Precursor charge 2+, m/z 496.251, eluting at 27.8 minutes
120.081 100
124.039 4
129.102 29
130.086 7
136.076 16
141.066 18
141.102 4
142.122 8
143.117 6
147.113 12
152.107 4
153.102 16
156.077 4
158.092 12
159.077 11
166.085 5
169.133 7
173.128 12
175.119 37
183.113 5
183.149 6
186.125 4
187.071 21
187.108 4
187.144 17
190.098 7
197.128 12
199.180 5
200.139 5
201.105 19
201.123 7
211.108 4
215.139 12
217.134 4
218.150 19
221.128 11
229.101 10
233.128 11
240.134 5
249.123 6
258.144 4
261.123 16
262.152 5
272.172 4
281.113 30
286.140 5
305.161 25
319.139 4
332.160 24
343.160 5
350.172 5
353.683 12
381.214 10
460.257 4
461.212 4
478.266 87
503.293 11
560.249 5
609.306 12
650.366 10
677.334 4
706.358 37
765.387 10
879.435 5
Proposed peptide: ADVPMPYAK
How sure: high
Other candidates: -
Mods: none
Chemical formula: C45H70N10O13S
Monoisotopic mass: 990.4845 Da
Intensity explained: 38%
Backbone bonds with an ion: 7 of 8
Precursor neutral mass: 990.487 Da
Stretches of unproven order: A1-D2
Fragment ions:
- y1-18, 129.102
- y1-17, 130.086
- immonium Y, 136.076
- y1, 147.113
- a2, 159.077
- b2, 187.071
- y2-18, 200.139
- y2-17, 201.123
- y2, 218.150
- a3, 258.144
- b3, 286.140
- int PYA, 332.160
- y6^2+, 353.683
- y3, 381.214
- y4-18, 460.257
- y4, 478.266
- y5, 609.306
- y6, 706.358

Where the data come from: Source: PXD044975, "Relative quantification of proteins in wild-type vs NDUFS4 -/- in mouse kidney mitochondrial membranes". The biological source of the sample is Mus musculus. Sample details: material: kidney mitochondrial membranes; genotype: wild type; health: healthy; time: age 4-5 weeks. Enzymatic digestion was performed using trypsin. The mass spectrometer used was Q Exactive HF, with HCD as the fragmentation method.